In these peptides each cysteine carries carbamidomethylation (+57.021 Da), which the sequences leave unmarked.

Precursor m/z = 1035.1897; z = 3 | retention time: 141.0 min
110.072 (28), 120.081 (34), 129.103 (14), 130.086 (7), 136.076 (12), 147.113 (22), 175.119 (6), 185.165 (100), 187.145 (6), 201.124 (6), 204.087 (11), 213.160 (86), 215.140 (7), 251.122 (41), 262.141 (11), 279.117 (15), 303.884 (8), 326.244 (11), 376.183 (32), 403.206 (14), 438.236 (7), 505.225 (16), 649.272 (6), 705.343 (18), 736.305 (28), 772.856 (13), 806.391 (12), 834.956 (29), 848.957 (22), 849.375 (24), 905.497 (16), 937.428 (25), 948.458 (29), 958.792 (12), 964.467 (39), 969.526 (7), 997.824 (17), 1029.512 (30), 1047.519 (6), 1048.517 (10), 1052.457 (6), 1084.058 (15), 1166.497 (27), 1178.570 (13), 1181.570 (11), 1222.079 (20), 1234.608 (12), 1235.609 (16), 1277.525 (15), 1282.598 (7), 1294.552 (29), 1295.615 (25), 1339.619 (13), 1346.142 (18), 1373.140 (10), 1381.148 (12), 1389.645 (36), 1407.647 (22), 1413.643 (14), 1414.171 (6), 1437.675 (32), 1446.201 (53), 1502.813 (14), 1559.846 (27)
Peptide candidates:
#1 LVLSTFSNIREELGHLQNDMTSLENDK | 99%
Molecular formula: C132H215N37O47S | Monoisotopic mass: 3102.5292 Da | Bonds covered: 19 of 26 | Species: Homo sapiens | Order taken from the database: L1-V2, N8-L13, S22-L23
Annotated peaks: 110.07 Imm-H, 120.08 Imm-F, 129.10 y1-H2O+, 130.09 y1-NH3+, 147.11 y1+, 185.17 a2+, 201.12 internal-LS, 213.16 b2+, 262.14 y2+, 326.24 b3+, 376.18 y3+, 505.23 y4+, 705.34 y6+, 772.86 y13++, 806.39 y7+, 848.96 b15++, 905.50 b16++, 937.43 y8+, 964.47 y25+++, 969.53 b17++, 1029.51 precursor-NH3+++, 1052.46 y9+, 1084.06 b19++, 1166.50 y10+, 1178.57 y20++, 1222.08 y21++, 1234.61 b22-H2O++, 1277.53 y11-NH3+, 1294.55 y11+, 1295.62 y22++, 1346.14 y23++, 1381.15 y24-NH3++, 1389.65 y24++, 1407.65 y12+, 1437.68 y25-NH3++, 1446.20 y25++, 1502.81 b13+, 1559.85 b14+

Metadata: Sample species: Homo sapiens. Conditions of this sample: material: stimulated saliva; extract: LysC and trypsin digest; method: nano-LC C18 reversed phase, Q Exactive HF, top12 DDA HCD. The protease here was trypsin. How were the ions fragmented? By HCD.